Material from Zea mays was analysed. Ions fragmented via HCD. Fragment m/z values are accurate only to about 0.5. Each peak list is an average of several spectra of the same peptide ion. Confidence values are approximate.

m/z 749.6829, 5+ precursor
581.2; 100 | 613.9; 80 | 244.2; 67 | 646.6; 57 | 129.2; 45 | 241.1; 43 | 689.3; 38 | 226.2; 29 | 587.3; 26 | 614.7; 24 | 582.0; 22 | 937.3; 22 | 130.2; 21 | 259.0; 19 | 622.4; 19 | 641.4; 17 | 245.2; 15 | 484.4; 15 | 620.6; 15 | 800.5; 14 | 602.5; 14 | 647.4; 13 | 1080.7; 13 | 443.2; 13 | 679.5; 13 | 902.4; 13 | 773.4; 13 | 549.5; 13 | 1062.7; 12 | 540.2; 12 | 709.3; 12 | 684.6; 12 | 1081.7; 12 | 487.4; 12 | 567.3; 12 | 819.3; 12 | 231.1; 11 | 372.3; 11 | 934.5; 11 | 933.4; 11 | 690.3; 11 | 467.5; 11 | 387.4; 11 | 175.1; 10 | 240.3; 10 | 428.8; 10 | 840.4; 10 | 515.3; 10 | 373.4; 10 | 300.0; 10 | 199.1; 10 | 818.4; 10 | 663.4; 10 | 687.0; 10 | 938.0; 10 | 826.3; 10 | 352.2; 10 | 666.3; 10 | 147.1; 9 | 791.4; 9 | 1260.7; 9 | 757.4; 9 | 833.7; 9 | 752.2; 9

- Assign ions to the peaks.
  147.1 = y1 | 244.2 = y2 | 372.3 = y3 | 487.4 = y4 | 602.5 = y5 | 689.3 = y6 | 818.4 = y7 | 933.4 = y8 | 467.5 = y8(2+) | 1062.7 = y9 | 515.3 = b4 | 773.4 = b6 | 387.4 = b6(2+) | 902.4 = b7 | 581.2 = b9(2+) | 226.2 = y2-H2O | 1080.7 = b17-H3PO4(2+) | 129.2 = y1-H2O or b2(2+) | 690.3 = y6 13C

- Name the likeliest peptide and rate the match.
  KKEEEEEEEEEREES[+79.9663]EEEES[+79.9663]EDESDDKPK
Estimated confidence: 98%

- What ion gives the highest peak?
  What appears at m/z 581.2 is b9(2+), namely the first 9 residues (KKEEEEEEE), charge 2+.